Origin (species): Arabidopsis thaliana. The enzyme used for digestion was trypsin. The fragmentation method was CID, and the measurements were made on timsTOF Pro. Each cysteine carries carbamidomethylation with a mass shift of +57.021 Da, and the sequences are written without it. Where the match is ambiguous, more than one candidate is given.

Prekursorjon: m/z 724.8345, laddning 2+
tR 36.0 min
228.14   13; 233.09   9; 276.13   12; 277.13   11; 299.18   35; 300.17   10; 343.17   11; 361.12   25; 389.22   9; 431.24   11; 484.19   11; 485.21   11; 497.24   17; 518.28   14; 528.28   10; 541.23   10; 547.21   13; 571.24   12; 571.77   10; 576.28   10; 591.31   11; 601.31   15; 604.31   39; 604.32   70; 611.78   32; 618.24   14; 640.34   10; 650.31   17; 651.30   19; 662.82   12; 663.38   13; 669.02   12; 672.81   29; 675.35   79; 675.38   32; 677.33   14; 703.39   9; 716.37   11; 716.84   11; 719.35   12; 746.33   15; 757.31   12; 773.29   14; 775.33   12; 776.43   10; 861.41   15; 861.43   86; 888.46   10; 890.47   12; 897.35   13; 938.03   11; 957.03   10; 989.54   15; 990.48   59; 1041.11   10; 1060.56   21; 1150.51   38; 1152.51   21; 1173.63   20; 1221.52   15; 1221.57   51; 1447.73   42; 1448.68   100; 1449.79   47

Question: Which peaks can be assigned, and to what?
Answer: 604.31: y5 | 675.35: y6 +A | 861.41: y7 +W | 990.48: y8 +E | 1150.51: y9 +C | 1221.52: y10 +A | 228.14: b2 +NL | 299.18: b3 +A | 757.31: b6-NH3 | 1448.68: prec

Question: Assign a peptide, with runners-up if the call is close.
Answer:
1. NLACEWASDNIR [99%]

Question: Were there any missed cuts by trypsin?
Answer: No missed sites.

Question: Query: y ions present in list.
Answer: y5, y6, y7, y8, y9 and y10.

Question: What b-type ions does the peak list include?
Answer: b2 and b3.

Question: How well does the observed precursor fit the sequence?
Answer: Taking 724.8330 as the calculated m/z, the error equals +2.1 ppm.